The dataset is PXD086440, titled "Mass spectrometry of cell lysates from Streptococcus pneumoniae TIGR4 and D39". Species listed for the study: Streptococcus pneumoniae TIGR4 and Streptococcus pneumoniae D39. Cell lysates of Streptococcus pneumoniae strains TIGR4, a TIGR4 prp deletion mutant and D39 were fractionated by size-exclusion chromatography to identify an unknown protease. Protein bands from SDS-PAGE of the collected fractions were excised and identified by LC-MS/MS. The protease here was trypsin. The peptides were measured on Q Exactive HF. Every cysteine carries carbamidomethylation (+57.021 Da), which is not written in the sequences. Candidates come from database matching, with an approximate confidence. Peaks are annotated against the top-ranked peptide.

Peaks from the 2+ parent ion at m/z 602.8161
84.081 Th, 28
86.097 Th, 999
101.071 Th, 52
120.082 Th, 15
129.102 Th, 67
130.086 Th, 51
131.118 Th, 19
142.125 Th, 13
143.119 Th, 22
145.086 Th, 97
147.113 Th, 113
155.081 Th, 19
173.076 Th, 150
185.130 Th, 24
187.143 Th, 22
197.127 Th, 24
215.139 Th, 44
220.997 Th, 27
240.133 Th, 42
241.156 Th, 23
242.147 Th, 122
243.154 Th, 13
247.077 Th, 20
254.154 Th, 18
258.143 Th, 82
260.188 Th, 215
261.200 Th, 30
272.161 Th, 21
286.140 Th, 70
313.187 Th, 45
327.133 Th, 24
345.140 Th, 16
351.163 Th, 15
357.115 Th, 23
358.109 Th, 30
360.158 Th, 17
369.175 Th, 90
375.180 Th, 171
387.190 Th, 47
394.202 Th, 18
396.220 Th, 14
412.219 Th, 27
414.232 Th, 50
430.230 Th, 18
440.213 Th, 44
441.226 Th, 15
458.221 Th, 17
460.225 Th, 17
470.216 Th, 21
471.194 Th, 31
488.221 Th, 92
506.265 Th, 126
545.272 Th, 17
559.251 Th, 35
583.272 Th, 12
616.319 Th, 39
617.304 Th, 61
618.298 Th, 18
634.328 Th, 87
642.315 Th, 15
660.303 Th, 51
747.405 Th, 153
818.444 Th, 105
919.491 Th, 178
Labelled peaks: y1 = 147.113, y4 = 506.265, y5 = 634.328, y6 = 747.405, y7 = 818.444, y8 = 919.491, b3 = 286.140, b4 = 387.190, b5 = 458.221, y1-H2O = 129.102, y1-NH3 = 130.086, y5-H2O = 616.319, y5-NH3 = 617.304, b4-H2O = 369.175, b5-H2O = 440.213, a3 = 258.143, a5 = 430.230, internal AL = 185.130, internal IT-CO = 187.143, internal IT-H2O = 197.127, internal IT = 215.139, internal MD = 247.077, internal GIT = 272.161, internal ALQ = 313.187, internal MDI = 360.158, internal TALQ = 414.232, internal LQMD = 488.221, K-NH3 immonium = 84.081, L/I immonium = 86.097, Q immonium = 101.071
Top hit: DGITALQMDIK (prob. 0.99)
Modified residues: none; Molecular formula: C51H89N13O18S; Precursor error: +0.6 ppm; Intensity explained: 67%; Bond coverage: 6 of 10; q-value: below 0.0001; From protein: Polyribonucleotide nucleotidyltransferase (pnp, Q04LT4); Position in protein: 503-513; Neutral mass: 1203.618 Da